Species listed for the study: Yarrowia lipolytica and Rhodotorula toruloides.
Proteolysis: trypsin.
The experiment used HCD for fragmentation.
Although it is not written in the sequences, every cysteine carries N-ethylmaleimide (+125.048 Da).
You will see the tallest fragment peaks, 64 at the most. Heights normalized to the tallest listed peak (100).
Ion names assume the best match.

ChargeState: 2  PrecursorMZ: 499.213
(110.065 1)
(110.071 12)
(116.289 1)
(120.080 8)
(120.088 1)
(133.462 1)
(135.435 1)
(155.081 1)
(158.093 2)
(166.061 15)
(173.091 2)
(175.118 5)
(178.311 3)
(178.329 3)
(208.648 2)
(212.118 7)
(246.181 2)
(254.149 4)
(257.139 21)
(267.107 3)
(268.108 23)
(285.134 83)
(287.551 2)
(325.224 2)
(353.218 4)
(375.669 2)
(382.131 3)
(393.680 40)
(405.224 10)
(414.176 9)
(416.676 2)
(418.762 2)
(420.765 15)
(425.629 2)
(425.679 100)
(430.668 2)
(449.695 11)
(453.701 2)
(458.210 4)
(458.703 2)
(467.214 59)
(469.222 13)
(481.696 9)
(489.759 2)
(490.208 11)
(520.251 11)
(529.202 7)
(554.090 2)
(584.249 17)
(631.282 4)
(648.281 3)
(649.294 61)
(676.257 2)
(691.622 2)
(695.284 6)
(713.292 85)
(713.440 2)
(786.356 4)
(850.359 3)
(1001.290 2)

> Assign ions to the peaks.
y1 = 175.118, y3 = 469.222, y4 = 584.249, y5 = 713.292, y6²⁺ = 425.679, b2 = 285.134, b3 = 414.176, b4 = 529.202, y1-NH3 = 158.093, y3-CH4SO = 405.224, y4-CH4SO = 520.251, y5-CH4SO = 649.294, y5-H2O = 695.284, y6-CH4SO = 786.356, y6-CH4SO²⁺ = 393.680, y6-H2O²⁺ = 416.676, a2 = 257.139, parent-CH4SO²⁺ = 467.214, parent-H2O²⁺ = 490.208, internal HE = 267.107, immonium H = 110.071, immonium F = 120.080

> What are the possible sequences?
FHEDFM(+15.99)R
P(correct): 0.99

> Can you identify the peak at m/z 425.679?
At m/z 425.679: y6²⁺, corresponding to the last 6 residues (HEDFMR), charge 2+.

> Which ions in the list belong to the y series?
y1, y3, y4, y5 and y6.

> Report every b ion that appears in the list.
b2, b3 and b4.

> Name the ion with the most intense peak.
What appears at m/z 425.679 is y6²⁺, namely the last 6 residues (HEDFMR), charge 2+.